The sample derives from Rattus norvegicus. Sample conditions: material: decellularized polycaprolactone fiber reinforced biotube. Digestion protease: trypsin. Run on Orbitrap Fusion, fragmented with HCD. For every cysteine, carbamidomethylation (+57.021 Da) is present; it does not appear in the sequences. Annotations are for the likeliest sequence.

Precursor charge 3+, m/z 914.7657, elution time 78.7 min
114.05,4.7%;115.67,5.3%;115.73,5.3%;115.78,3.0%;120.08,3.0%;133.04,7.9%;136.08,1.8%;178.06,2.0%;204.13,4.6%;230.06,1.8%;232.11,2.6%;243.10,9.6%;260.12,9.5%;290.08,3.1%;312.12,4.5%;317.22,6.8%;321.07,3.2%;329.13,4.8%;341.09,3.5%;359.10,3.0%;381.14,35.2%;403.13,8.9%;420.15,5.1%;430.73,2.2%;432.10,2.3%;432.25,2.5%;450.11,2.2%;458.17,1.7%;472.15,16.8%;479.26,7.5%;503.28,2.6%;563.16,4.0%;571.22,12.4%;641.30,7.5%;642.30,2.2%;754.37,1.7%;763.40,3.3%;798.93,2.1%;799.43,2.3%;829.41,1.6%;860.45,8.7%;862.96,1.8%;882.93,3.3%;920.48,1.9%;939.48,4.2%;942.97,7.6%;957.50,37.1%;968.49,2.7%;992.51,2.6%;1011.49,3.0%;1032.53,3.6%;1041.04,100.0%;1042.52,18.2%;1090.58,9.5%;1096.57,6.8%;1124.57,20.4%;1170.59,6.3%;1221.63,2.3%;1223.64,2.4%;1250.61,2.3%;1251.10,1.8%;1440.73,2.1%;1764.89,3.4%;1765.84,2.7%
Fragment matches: [(114.05, "b1"), (133.04, "imm. C(cam)"), (136.08, "imm. Y"), (204.13, "y2"), (243.10, "b2"), (290.08, "int(EC)"), (317.22, "y3"), (321.07, "int(CC)"), (403.13, "b3"), (430.73, "y8(2+)"), (432.10, "int(ECC-H2O)"), (432.25, "y4"), (450.11, "int(ECC)"), (479.26, "y9(2+)"), (503.28, "y5"), (563.16, "b4"), (763.40, "y7"), (798.93, "y14(2+)"), (799.43, "y14(2+)+i"), (860.45, "y8"), (862.96, "y15(2+)"), (939.48, "y9-H2O"), (942.97, "y16(2+)"), (957.50, "y9"), (992.51, "y17(2+)"), (1032.53, "y18-NH3(2+)"), (1041.04, "y18(2+)"), (1090.58, "y19(2+)"), (1170.59, "y20(2+)"), (1250.61, "y21(2+)")]
Suggested sequence: [Acetyl]-AECCVPVCQRPICIPPPYADLGK
Probability: 99%
Elemental formula: C118H188N32O35S4 | Bond coverage: 16 of 22 | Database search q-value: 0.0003 | Protein's organism: Rattus norvegicus | Measured neutral mass: 2741.275 Da